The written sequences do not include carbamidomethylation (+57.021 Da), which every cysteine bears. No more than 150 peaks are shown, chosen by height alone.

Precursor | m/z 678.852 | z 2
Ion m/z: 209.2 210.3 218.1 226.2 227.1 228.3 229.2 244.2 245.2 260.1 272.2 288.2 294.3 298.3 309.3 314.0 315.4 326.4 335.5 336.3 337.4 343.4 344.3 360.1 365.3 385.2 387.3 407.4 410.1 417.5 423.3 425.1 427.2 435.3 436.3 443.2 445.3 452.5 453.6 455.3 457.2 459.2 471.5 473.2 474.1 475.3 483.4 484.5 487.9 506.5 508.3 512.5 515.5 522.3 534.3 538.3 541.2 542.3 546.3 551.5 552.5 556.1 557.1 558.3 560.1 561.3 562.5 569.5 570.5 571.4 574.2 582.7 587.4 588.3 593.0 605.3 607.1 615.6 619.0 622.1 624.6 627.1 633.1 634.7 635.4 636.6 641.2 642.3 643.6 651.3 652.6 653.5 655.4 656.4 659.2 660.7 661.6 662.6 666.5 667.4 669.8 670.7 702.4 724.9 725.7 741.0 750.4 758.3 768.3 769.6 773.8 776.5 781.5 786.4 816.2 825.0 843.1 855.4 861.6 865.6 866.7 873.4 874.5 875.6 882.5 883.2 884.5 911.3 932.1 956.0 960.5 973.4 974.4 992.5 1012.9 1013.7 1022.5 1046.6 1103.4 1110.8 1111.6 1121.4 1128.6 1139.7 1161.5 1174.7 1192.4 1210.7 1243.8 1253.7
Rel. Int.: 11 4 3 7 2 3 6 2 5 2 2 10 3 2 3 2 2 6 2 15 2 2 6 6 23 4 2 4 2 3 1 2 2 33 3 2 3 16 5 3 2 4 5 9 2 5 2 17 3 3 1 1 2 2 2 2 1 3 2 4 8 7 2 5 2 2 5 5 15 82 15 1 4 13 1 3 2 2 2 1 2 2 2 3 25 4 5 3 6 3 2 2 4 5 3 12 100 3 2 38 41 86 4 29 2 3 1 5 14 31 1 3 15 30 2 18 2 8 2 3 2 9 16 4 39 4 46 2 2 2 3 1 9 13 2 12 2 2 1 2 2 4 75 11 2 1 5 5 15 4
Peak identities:
| m/z | ion |
|---|---|
| 484.5 | y4 |
| 571.4 | y5 |
| 769.6 | y7 |
| 884.5 | y8 |
| 1013.7 | y9 |
| 1128.6 | y10 |
| 1243.8 | y11 |
| 229.2 | b2 |
| 344.3 | b3 |
| 473.2 | b4 |
| 588.3 | b5 |
| 786.4 | b7 |
| 873.4 | b8 |
| 455.3 | b4-H2O |
| 768.3 | b7-H2O |
| 855.4 | b8-H2O |
| 445.3 | a4 |
| 669.8 | parent-H2O 2+ |
| 474.1 | b4 isotope |
Shortlist: {"IDDEDVVSLFAK[Label:13C(6)]": "high, 99%"}
PTMs: a heavy SILAC label on K12
Molecular formula: C54[13C]6H95N13O22
Share of listed intensity explained: 33%
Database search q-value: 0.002
Species: Saccharomyces cerevisiae
Precursor neutral mass: 1355.689 Da
Residues whose order the peaks leave open: L9-K12

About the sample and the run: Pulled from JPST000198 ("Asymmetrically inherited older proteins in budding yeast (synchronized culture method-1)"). Species of origin: Saccharomyces cerevisiae. Sample details: material: daughter cells; treatment: alpha-factor synchronization; time: one cell cycle after G1 release; fraction: fraction 1. The digest was prepared with trypsin. MS used: LTQ Orbitrap. The fragment scans are low resolution (about ±0.5 m/z).